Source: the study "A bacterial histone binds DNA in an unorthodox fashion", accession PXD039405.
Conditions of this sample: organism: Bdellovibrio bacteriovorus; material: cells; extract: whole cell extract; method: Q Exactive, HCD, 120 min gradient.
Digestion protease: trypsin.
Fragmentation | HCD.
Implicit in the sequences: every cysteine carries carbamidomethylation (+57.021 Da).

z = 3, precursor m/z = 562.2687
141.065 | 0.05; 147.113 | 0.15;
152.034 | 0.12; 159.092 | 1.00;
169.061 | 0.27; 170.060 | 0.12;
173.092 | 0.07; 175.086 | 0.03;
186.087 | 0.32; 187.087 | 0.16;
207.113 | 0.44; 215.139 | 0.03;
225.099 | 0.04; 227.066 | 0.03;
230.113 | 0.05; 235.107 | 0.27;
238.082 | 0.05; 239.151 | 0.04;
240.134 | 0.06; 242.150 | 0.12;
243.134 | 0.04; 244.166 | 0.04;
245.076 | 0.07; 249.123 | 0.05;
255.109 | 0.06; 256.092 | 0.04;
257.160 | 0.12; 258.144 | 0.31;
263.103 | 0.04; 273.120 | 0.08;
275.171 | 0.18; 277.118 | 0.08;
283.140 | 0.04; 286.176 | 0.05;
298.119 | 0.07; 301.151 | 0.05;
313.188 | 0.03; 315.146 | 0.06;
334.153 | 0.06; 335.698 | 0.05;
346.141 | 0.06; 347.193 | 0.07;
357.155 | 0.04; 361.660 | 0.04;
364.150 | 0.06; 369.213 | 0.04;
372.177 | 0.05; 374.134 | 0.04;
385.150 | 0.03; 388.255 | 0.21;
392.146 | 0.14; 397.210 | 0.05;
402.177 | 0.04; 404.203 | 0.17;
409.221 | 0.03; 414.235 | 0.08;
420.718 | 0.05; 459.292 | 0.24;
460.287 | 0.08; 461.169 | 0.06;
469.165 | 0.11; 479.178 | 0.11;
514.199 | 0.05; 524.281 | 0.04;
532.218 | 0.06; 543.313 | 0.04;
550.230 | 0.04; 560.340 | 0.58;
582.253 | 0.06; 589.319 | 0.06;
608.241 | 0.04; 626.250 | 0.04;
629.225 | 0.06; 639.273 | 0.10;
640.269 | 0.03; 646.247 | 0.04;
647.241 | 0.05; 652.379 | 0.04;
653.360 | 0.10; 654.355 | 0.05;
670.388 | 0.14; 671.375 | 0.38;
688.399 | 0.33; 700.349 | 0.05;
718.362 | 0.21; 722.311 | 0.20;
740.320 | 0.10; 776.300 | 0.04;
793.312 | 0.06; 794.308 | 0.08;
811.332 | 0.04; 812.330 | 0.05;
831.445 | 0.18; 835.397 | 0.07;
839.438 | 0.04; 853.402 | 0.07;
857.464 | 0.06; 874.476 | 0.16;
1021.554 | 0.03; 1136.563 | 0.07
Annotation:
- y1, 147.113
- y2, 275.171
- y3, 388.255
- y4, 459.292
- y5, 560.340
- y6, 688.399
- y7, 874.476
- y8, 1021.554
- y9, 1136.563
- b2, 186.087
- b3, 273.120
- b7, 811.332
- y2-H2O, 257.160
- y2-NH3, 258.144
- y5-NH3, 543.313
- y6-H2O, 670.388
- y6-NH3, 671.375
- y6-H2O++, 335.698
- b2-NH3, 169.061
- b3-H2O, 255.109
- b3-NH3, 256.092
- b4-H2O, 402.177
- b6-H2O, 646.247
- b7-H2O, 793.312
- int TA, 173.092
- int SF-CO, 207.113
- int ED-H2O, 227.066
- int QT, 230.113
- int SF, 235.107
- int LQ, 242.150
- int ED, 245.076
- int FE-CO, 249.123
- int DF, 263.103
- int FE, 277.118
- int QTA-H2O, 283.140
- int TAL, 286.176
- int QTA, 301.151
- int ALQ, 313.188
- int WQ, 315.146
- int FW, 334.153
- int SFE-H2O, 346.141
- int SFE, 364.150
- int FED-H2O, 374.134
- int FED, 392.146
- int QTAL, 414.235
- int SFED, 479.178
- W immonium, 159.092
Shortlist:
- GQSFEDFWQTALQK - 0.99
PTMs: none
Chemical formula: C77H109N19O24
Calculated mass: 1683.7893 Da
Precursor mass error: -3.0 ppm
Explained intensity: 66%
Cleavages seen: 11 of 13
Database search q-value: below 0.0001
Observed mass: 1683.784 Da
Order taken from the database: G1-Q2, F4-E5